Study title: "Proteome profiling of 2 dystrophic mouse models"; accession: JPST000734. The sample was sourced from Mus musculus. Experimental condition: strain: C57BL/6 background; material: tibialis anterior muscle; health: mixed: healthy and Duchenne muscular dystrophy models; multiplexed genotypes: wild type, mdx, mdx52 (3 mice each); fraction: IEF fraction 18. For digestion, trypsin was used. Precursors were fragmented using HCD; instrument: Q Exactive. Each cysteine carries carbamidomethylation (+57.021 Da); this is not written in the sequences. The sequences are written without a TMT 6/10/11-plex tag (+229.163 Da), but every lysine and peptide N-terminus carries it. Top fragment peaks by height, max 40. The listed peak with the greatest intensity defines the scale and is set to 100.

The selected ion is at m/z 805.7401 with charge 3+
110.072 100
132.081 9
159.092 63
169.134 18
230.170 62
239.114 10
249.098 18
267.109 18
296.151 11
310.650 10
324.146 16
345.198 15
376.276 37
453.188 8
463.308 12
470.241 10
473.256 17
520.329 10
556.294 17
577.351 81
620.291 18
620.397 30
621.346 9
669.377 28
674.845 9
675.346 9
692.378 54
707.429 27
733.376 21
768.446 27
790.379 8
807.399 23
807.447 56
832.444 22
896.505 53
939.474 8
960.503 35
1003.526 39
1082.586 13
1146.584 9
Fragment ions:
110.072,imm H
159.092,imm W
230.170,intact tag
239.114,HE-CO internal
249.098,HE-H2O internal
267.109,HE internal
296.151,WH-CO internal
324.146,WH internal
345.198,b1
376.276,y1
453.188,WHE internal
463.308,y2
473.256,b2
520.329,y3
556.294,b3-CH4SO
577.351,y4
620.291,b3
669.377,b4-CH4SO
675.346,y5-NH3
692.378,y5
733.376,b4
768.446,b5-CH4SO
790.379,y6-NH3
807.399,y6
832.444,b5
896.505,b6-CH4SO
960.503,b6
1003.526,y8
1082.586,b7-CH4SO
1146.584,b7
Proposed sequence: DQM[Oxidation]LVQWHEPVN[Deamidated]DGGSK 99%
PTMs: oxidation on M3 and deamidation on N12
Elemental formula: C99[13C]8H165N25[15N]2O34S
Mass error: +1.8 ppm
Intensity explained: 82%
Cleavages seen: 14 of 16
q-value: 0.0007
Protein: Titin (Ttn, A2ASS6)
Species: Mus musculus
Precursor neutral mass: 2414.198 Da
Order taken from the database: H8-E9, P10-V11